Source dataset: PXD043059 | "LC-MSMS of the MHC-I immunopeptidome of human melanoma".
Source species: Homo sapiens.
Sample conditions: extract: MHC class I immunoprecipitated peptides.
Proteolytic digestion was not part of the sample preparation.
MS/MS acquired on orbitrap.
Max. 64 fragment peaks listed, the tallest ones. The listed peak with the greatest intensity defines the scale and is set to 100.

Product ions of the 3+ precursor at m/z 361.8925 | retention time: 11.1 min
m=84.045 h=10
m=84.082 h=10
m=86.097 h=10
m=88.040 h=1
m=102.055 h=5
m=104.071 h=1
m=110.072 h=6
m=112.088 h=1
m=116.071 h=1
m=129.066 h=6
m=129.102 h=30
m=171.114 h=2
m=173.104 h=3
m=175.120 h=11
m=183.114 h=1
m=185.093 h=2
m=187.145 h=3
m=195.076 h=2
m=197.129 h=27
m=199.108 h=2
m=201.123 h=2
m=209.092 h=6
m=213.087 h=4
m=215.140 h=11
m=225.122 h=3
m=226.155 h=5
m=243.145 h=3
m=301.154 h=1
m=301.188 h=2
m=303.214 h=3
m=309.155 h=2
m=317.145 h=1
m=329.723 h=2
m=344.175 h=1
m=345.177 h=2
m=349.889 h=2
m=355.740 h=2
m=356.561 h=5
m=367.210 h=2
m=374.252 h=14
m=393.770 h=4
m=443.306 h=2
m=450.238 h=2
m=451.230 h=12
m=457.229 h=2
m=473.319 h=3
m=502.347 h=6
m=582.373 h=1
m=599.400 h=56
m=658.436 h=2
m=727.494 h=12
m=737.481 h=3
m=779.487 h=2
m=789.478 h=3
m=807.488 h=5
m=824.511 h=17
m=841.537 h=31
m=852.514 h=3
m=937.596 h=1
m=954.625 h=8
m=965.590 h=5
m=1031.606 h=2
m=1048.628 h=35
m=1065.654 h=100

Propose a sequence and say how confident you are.
EINKPKAKR
Assignment confidence: near certain, 99%

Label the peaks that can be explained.
84.045 → imm. E-H2O
84.082 → imm. K-NH3
86.097 → imm. L/I
102.055 → a1
112.088 → imm. R-NH3
175.120 → y1
215.140 → a2
225.122 → b2-H2O
303.214 → y2
355.740 → y6-NH3^2
374.252 → y3
502.347 → y4
582.373 → y5-NH3
599.400 → y5
727.494 → y6
824.511 → y7-NH3
841.537 → y7
937.596 → y8-NH3
954.625 → y8